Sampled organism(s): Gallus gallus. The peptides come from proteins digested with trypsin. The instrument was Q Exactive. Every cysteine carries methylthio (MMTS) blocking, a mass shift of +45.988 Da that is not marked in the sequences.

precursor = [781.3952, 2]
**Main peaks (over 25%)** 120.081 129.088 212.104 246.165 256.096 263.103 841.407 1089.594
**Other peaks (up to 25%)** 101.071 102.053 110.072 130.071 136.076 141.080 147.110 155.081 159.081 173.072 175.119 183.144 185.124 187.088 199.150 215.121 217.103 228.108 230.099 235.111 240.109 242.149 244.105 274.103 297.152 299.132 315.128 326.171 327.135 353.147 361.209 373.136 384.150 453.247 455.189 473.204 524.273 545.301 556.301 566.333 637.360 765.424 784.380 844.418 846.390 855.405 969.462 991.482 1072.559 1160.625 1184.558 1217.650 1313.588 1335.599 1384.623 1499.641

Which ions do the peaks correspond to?
1089.594 y9
256.096 b3-H2O
455.189 b6-H2O
1217.650 y11
327.135 b4-H2O
274.103 b3
101.071 imm Q
524.273 y4
1184.558 b12-NH3
453.247 internal PNLQ
637.360 y5
136.076 imm Y
545.301 y9++
384.150 b5-H2O
765.424 y6
1160.625 y10
361.209 y3
566.333 internal PNLQL
1072.559 y9-NH3
473.204 b6

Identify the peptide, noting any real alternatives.
- DGTAGAPNLQLYDVK - 0.99

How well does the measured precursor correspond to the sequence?
From the calculated m/z, 781.3965, an error of -1.6 ppm follows.

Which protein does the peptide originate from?
Eukaryotic translation initiation factor 2A (EIF2A, Q5ZKC1), residues 101 to 115.